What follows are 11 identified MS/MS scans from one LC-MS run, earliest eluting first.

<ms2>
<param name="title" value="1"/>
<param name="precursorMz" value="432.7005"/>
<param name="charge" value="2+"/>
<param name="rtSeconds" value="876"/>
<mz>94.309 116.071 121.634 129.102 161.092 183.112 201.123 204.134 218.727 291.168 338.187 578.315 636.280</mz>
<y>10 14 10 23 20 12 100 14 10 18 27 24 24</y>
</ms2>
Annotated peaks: 201.12 -> a2, 636.28 -> y6, 129.10 -> y1-H2O, 291.17 -> y3, 204.13 -> y2
Interpretation: DIDTESGK
How sure: very likely
Mods: none; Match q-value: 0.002; Source protein: Endoribonuclease L-PSP (Protein synthesis inhibitor) (Rmet_2512, Q1LKD7)

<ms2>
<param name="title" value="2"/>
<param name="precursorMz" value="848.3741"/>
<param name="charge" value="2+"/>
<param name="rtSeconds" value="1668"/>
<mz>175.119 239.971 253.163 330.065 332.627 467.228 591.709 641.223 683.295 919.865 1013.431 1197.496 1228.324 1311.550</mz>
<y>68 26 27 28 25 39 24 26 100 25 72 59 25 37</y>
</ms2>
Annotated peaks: 683.30 -> y5, 1013.43 -> b9, 175.12 -> y1, 1197.50 -> y10, 467.23 -> y3, 1311.55 -> y11, 253.16 -> b2-NH3
Interpretation: LRDNPAC[Carbamidomethyl]ADSEYER
How sure: very likely
Mods: carbamidomethylation on C7; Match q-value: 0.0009; Source protein: Phosphoribosylformylglycinamidine synthase (purL, Q1LM77)

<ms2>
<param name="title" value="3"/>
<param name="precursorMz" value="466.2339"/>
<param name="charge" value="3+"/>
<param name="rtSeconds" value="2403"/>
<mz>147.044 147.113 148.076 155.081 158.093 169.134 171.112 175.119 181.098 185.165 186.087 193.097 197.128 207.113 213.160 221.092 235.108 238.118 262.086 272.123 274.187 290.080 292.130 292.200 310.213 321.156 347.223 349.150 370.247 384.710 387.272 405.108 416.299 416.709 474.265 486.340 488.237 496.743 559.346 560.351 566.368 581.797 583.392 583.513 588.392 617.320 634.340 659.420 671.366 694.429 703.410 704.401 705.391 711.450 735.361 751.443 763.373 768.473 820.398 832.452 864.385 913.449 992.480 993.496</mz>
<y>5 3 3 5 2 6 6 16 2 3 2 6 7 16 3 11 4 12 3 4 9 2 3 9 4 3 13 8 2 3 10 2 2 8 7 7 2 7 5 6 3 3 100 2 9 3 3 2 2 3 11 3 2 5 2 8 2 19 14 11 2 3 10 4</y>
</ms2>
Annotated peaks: 207.11 -> a2, 832.45 -> y7, 703.41 -> y6, 992.48 -> y8, 588.39 -> y5, 496.74 -> y8++, 235.11 -> b2, 147.11 -> y1, 617.32 -> y11++, 581.80 -> y10++, 292.13 -> b3, 488.24 -> y8-NH3++, 416.30 -> y3
Interpretation: YAGLC[Carbamidomethyl]EDTALRK
How sure: near certain
Mods: carbamidomethylation on C5; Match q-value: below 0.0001; Source protein: Phosphoenolpyruvate carboxylase (ppc, Q1LJQ3)

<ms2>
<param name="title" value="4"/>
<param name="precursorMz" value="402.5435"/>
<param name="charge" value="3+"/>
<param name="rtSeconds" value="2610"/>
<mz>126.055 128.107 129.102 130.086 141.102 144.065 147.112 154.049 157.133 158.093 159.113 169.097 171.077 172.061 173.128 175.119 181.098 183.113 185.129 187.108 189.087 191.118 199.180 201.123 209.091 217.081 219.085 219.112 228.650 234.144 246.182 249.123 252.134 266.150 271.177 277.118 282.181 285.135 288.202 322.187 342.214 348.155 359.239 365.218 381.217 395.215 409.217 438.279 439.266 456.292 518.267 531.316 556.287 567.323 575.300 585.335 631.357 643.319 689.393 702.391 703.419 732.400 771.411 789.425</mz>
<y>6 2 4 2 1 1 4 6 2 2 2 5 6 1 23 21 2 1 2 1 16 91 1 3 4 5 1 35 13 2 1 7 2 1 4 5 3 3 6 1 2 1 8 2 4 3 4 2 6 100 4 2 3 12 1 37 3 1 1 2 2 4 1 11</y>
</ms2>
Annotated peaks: 189.09 -> a2, 789.43 -> y7, 217.08 -> b2, 518.27 -> y4, 129.10 -> y1-H2O, 381.22 -> y3, 147.11 -> y1, 631.36 -> y5, 395.22 -> y7++, 234.14 -> y2, 130.09 -> y1-NH3, 702.39 -> y6, 771.41 -> y7-H2O
Interpretation: SETVSALHFSK
How sure: very likely
Mods: none; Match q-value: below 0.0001; Source protein: prephenate dehydrogenase (tyrA, Q1LQH2)

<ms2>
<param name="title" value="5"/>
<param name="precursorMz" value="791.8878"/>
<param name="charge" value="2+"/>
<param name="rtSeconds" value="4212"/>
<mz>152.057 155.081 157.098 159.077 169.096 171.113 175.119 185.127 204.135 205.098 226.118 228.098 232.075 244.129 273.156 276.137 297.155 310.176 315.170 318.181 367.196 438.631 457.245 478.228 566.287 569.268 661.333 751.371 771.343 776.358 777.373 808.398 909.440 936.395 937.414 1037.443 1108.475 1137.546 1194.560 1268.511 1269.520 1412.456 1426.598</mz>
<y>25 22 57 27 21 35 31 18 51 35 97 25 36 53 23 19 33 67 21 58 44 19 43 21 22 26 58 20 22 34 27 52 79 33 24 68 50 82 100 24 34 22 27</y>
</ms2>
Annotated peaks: 1194.56 -> y12, 226.12 -> int(AGP), 1137.55 -> y11, 909.44 -> y9, 318.18 -> b3, 808.40 -> y8, 204.14 -> y2, 367.20 -> y3, 171.11 -> b2, 569.27 -> y11++, 566.29 -> y5, 478.23 -> y4-NH3, 751.37 -> y7
Interpretation: LGFAGPMTGGQAQYGK
How sure: near certain
Mods: none; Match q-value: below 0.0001; Source protein: ABC-type transporter, periplasmic component (Branched-chain amino acid transport) (Rmet_3488, Q1LHL6)
Another precursor seems to contribute: GVSAC[Carbamidomethyl]ATC[Carbamidomethyl]DGFFYK/2 at m/z 791.84, with 157.10 -> b2, 244.13 -> b3, 310.18 -> y2, 457.25 -> y3, 661.33 -> y5, 776.36 -> y6, 936.40 -> y7, 1037.44 -> y8, 1108.48 -> y9, 1268.51 -> y10

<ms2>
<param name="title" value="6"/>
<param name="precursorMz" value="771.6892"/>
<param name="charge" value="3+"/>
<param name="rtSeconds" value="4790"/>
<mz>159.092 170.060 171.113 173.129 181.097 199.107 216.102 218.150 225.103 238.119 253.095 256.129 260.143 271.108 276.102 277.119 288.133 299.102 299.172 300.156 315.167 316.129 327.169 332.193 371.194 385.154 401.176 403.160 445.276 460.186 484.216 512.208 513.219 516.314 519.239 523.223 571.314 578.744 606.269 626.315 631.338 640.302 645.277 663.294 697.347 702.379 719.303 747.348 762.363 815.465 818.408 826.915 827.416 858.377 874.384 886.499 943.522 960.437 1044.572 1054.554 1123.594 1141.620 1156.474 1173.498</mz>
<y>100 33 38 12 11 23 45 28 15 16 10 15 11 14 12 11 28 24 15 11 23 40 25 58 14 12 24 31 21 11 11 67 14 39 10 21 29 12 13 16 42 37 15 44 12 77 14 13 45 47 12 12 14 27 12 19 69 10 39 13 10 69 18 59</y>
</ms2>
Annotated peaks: 762.36 -> y8, 663.29 -> y7, 218.15 -> y2, 645.28 -> y7-H2O, 719.30 -> b7, 606.27 -> y6, 276.10 -> b2, 460.19 -> b4-H2O, 519.24 -> y5, 960.44 -> b9
Interpretation: M[Oxidation]QTTPSGLQFEDTVVGSGDEAK
How sure: very likely
Mods: oxidation on M1; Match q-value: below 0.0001; Source protein: Peptidyl-prolyl cis-trans isomerase (fbp, Q1LQ78)

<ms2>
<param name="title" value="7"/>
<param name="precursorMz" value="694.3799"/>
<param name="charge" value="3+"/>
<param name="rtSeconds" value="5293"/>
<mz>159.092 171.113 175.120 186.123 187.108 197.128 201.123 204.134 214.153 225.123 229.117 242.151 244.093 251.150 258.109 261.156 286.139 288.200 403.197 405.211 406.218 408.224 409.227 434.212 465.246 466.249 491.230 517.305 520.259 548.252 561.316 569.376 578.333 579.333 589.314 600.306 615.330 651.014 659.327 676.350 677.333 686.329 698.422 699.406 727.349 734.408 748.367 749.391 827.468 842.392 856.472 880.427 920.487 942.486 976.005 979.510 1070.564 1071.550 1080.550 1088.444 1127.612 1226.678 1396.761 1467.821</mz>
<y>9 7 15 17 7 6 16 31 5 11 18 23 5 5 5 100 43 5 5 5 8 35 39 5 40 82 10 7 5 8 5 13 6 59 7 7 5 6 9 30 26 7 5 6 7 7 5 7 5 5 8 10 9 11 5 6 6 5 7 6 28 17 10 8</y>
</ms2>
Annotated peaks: 1127.61 -> y10, 242.15 -> b2, 1226.68 -> y11, 175.12 -> y1, 569.38 -> y5, 942.49 -> y8, 225.12 -> b2-NH3, 1396.76 -> y13, 920.49 -> y18++, 1467.82 -> y14, 734.41 -> y14++, 1070.56 -> y9, 561.32 -> b12-H2O++, 827.47 -> y7, 214.15 -> a2, 976.01 -> y19-NH3++, 698.42 -> y6, 288.20 -> y2, 748.37 -> b15-NH3++
Interpretation: IQESGVAGIVGKDEEPAILR
How sure: near certain
Mods: none; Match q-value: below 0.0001; Source protein: Two component transcriptional regulator, LuxR family (Rmet_4627, Q1LED7)

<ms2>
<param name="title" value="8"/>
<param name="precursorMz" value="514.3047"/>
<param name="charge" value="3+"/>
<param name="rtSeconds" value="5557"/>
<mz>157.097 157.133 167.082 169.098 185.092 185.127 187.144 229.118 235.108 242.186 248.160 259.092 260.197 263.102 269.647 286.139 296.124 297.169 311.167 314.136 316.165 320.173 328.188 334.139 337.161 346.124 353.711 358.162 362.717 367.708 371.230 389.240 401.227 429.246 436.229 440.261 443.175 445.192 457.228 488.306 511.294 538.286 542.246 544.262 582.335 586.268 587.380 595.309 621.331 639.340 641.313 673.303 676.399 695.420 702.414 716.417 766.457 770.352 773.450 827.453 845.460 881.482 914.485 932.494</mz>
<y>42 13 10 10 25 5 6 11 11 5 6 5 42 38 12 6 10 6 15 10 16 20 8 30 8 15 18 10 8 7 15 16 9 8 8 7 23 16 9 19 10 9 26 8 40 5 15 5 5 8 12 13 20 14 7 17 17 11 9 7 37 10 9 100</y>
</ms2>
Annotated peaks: 676.40 -> y6, 320.17 -> b5++, 311.17 -> b5-H2O++, 269.65 -> b4++, 401.23 -> b3, 538.29 -> b4, 639.34 -> b5, 367.71 -> b6-H2O++, 248.16 -> y2, 621.33 -> b5-H2O
Interpretation: RPFHTIIPAFLTK
How sure: very likely
Mods: none; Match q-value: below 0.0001; Source protein: Glutathione hydrolase proenzyme (ggt, Q1LQ68)

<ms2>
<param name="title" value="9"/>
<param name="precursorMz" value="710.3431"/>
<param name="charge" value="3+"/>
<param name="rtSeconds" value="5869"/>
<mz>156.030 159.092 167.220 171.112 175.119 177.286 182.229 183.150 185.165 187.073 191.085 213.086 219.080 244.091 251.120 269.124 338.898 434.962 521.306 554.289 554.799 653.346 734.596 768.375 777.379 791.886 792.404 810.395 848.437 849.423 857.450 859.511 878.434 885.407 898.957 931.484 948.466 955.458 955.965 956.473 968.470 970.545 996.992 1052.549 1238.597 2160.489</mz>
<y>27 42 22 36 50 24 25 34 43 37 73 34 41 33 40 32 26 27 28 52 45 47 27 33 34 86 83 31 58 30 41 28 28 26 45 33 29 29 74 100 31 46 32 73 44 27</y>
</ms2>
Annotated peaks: 956.47 -> y16++ isotope, 791.89 -> y13++, 955.97 -> y16++, 191.09 -> a2, 848.44 -> y14++, 175.12 -> y1, 898.96 -> y15++, 1238.60 -> y10, 219.08 -> b2, 269.12 -> b3-CH4SO
Interpretation: M[Oxidation]ANTIGMRPNEQFFLMGR
How sure: very likely
Mods: oxidation on M1; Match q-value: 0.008; Source protein: Alkylhydroperoxidase AhpD core:Uncharacterized peroxidase-related protein (Rmet_0758, Q1LQD2)

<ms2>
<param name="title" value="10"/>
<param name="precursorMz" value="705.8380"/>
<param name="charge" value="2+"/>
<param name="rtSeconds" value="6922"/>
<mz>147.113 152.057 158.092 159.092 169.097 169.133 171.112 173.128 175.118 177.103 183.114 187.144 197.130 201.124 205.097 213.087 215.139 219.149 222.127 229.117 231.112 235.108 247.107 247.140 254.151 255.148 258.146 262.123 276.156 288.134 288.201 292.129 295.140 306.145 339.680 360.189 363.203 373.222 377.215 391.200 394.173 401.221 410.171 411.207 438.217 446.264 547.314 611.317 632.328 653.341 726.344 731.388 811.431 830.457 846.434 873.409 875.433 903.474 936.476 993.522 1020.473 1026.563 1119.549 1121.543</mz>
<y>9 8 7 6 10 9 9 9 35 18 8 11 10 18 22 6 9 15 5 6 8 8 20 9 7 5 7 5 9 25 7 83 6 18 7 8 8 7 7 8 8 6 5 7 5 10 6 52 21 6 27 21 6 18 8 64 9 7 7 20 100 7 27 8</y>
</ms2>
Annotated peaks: 1020.47 -> y8, 292.13 -> b3, 873.41 -> y7, 611.32 -> y5, 175.12 -> y1, 726.34 -> y6, 1119.55 -> y9, 363.20 -> a4, 391.20 -> b4, 360.19 -> y3-NH3, 235.11 -> int(YA), 377.22 -> y3, 158.09 -> y1-NH3, 410.17 -> int(FFD)
Interpretation: SGFVFFDYATTR
How sure: near certain
Mods: none; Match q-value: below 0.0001; Source protein: Thioesterase (Rmet_5117, Q1LD00)
Another precursor seems to contribute: GFTLYVVGEGIEK/2 at m/z 706.38, with 147.11 -> y1, 205.10 -> b2, 276.16 -> y2, 306.15 -> b3, 446.26 -> y4, 632.33 -> y6, 993.52 -> y9

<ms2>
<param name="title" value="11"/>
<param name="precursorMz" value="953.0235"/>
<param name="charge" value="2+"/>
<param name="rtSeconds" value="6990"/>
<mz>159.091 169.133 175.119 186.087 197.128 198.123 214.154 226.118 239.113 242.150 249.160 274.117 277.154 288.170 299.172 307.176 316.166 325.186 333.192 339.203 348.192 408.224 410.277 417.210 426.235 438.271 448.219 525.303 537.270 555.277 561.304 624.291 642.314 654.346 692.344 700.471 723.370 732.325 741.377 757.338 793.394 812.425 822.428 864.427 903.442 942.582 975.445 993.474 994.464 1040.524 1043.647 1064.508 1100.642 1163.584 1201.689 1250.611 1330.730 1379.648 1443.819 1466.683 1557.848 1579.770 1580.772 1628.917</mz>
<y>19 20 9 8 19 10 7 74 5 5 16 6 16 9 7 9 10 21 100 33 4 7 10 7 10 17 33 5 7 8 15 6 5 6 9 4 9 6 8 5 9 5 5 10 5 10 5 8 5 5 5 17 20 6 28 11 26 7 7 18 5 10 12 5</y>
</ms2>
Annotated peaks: 1201.69 -> y12, 1330.73 -> y13, 1100.64 -> y11, 277.15 -> b2, 249.16 -> a2, 942.58 -> y9, 175.12 -> y1, 1443.82 -> y14, 1557.85 -> y15, 348.19 -> b3, 700.47 -> y6
Interpretation: YLANLETGTGNASVLLLR
How sure: near certain
Mods: none; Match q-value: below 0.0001; Source protein: Shikimate kinase (bzdR, Q1LP17)

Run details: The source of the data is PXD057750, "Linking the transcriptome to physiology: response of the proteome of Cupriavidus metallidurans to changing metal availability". The analysed material came from Cupriavidus metallidurans CH34. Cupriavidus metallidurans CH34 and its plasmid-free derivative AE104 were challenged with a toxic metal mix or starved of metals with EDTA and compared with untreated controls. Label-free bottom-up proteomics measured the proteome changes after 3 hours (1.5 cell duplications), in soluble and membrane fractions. The protease used was trypsin. Setup: Orbitrap Exploris 480, HCD.